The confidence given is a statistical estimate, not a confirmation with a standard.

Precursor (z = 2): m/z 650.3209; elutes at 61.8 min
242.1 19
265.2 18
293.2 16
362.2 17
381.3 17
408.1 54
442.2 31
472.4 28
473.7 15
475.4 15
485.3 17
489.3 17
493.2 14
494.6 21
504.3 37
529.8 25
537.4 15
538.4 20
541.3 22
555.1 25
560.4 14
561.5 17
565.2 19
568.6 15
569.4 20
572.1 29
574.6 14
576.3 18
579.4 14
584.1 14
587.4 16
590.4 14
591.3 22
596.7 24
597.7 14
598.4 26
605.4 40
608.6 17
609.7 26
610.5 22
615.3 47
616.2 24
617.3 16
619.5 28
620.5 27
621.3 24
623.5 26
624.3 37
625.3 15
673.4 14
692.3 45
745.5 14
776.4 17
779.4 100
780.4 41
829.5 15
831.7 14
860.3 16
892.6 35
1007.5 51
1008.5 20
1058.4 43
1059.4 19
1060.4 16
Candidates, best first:
* YEDLSHLAESK(+8.01) (confidence 99%)
PTMs: a heavy SILAC label on K11 | Precursor mass error: +3.0 ppm | Matched intensity: 36% | Bonds covered: 7 of 10 | From protein: Utrophin (UTRN, P46939) | Location: 1318-1328 | Species: Homo sapiens
Assignments:
242.1 19 y2
265.2 18 a2
293.2 16 unassigned
362.2 17 unassigned
381.3 17 unassigned
408.1 54 b3
442.2 31 y4
472.4 28 unassigned
473.7 15 unassigned
475.4 15 unassigned
485.3 17 unassigned
489.3 17 unassigned
493.2 14 a4
494.6 21 unassigned
504.3 37 y9^2
529.8 25 unassigned
537.4 15 unassigned
538.4 20 unassigned
541.3 22 unassigned
555.1 25 y5
560.4 14 unassigned
561.5 17 unassigned
565.2 19 unassigned
568.6 15 unassigned
569.4 20 unassigned
572.1 29 unassigned
574.6 14 unassigned
576.3 18 unassigned
579.4 14 unassigned
584.1 14 unassigned
587.4 16 unassigned
590.4 14 unassigned
591.3 22 unassigned
596.7 24 unassigned
597.7 14 unassigned
598.4 26 unassigned
605.4 40 unassigned
608.6 17 unassigned
609.7 26 unassigned
610.5 22 unassigned
615.3 47 unassigned
616.2 24 unassigned
617.3 16 unassigned
619.5 28 unassigned
620.5 27 unassigned
621.3 24 unassigned
623.5 26 unassigned
624.3 37 unassigned
625.3 15 unassigned
673.4 14 unassigned
692.3 45 y6
745.5 14 unassigned
776.4 17 unassigned
779.4 100 y7
780.4 41 y7 isotope
829.5 15 unassigned
831.7 14 unassigned
860.3 16 unassigned
892.6 35 y8
1007.5 51 y9
1008.5 20 y9 isotope
1058.4 43 b9
1059.4 19 b9 isotope
1060.4 16 unassigned

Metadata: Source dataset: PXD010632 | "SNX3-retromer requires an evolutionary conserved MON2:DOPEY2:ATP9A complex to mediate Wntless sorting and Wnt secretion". In terms of species, the sample is from Homo sapiens. The sample: strain: RPE-1; material: cell lysate; extract: GFP nanotrap immunoprecipitation; silac channels: GFP (light), GFP-SNX3 (medium), GFP-SNX12 (heavy). The proteins were cleaved with trypsin. The peptide ions were fragmented by CID; the mass spectrometer was LTQ Orbitrap Velos. Fragment masses are of low resolution, good to about 0.5 m/z.